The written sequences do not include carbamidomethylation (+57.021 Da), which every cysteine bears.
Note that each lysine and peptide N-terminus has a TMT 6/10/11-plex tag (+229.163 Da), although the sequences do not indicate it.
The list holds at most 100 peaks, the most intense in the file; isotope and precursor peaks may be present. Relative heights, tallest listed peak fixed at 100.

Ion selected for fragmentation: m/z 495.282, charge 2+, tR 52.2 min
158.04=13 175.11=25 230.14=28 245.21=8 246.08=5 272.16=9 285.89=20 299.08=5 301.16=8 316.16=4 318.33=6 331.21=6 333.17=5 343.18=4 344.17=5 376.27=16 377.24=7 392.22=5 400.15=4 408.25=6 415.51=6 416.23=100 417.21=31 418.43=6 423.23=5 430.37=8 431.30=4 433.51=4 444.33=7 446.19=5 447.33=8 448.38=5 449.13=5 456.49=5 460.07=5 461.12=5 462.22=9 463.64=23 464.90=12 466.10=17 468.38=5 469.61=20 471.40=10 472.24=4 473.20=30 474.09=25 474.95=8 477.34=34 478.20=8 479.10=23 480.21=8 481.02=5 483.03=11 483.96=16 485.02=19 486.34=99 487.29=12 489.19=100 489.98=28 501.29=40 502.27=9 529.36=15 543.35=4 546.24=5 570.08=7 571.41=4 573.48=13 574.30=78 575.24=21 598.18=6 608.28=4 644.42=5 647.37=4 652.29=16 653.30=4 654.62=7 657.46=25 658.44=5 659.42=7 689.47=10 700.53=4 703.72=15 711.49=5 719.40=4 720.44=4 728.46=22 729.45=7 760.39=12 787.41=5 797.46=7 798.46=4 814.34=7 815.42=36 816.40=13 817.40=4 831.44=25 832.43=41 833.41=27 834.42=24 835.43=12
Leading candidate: ADLQASR
Assignment confidence: 99%
Modified residues: only the fixed ones; Bonds covered: 6 of 6; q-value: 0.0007; Taxon: Homo sapiens; Stretches of unproven order: none
Identified fragments: 416.23 [b_2] | 486.34 [precursor-H2O++] | 574.30 [y_5] | 501.29 [a_3] | 815.42 [b_6] | 417.21 [b_2 isotope] | 175.11 [y_1] | 657.46 [b_4] | 728.46 [b_5] | 575.24 [y_5 isotope] | 529.36 [b_3] | 816.40 [b_6 isotope] | 158.04 [y_1-NH3] | 689.47 [y_6] | 301.16 [b_1] | 729.45 [b_5 isotope] | 797.46 [b_6-H2O] | 658.44 [b_4 isotope] | 333.17 [y_3] | 316.16 [y_3-NH3]

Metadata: Organism(s): Homo sapiens. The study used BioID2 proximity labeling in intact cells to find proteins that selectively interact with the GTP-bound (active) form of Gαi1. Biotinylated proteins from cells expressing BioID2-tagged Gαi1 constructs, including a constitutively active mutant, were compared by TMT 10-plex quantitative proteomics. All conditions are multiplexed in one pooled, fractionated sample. The digest was prepared with trypsin. The fragmentation method was CID, and the measurements were made on Orbitrap Fusion. Fragment tolerance: 0.5 m/z.